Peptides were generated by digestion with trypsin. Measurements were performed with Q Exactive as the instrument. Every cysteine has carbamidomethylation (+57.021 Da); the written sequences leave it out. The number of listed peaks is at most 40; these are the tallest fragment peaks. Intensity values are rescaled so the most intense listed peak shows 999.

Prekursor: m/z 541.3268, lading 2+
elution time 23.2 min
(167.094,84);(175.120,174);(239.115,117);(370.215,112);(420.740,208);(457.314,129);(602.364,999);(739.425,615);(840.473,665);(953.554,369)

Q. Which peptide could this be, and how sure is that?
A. KLTHSLNIR [0.99]

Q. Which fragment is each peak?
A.
y1 175.120
TH internal 239.115
y6++ 370.215
y7++ 420.740
y5 602.364
y6 739.425
y7 840.473
y8 953.554

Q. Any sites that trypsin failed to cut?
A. Number missed: 1, directly after K1.

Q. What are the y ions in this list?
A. y1, y5, y6, y7 and y8.

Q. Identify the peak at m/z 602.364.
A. m/z 602.364, ion y5, the last 5 residues (SLNIR), charge 1+.

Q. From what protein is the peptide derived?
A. Titin (Ttn, A2ASS6), residues 3026 to 3034.